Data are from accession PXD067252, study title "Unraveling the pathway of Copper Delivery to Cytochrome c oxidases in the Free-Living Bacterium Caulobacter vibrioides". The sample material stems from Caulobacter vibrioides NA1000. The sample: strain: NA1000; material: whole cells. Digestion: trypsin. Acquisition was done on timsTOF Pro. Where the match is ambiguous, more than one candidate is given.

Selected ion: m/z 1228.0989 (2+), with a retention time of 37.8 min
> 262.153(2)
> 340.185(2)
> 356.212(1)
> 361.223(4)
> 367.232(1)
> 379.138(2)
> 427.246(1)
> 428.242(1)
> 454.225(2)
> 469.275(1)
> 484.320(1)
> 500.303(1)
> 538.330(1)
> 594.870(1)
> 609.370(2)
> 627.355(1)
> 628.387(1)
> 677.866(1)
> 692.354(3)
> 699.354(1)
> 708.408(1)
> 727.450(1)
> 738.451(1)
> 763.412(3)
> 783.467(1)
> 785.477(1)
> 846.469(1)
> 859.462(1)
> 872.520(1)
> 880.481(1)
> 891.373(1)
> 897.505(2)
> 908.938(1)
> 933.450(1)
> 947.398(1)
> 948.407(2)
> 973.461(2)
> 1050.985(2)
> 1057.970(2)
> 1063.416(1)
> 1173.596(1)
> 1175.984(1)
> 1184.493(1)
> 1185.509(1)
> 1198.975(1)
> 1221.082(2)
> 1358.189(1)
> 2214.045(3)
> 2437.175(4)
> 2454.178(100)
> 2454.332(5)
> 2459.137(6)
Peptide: EIIATVVGNQM(+15.99)VNM(+15.99)C(+57.02)GPTFVSR - probable, 90%
Elemental formula: C103H171N29O34S3 | Monoisotopic mass: 2454.1705 Da | Error: +5.2 ppm | Intensity explained: 9% | Bond coverage: 6 of 21 | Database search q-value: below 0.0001 | From protein: NAD-specific glutamate dehydrogenase GdhZ (gdhZ, A0A0H3C571) | Protein positions: 1318-1339 | Protein's organism: Caulobacter vibrioides | Residues the ladder does not order: E1-I3, A4-G8, Q10-C15, G16-F19, S21-R22
Matched peaks:
- 262.15: y_2 +SR
- 361.22: y_3 +V
- 763.41: y_7
- 356.21: b_3 +EII
- 783.47: b_8
- 897.51: b_9 +N
- 609.37: b_6-H2O
- 880.48: b_9-NH3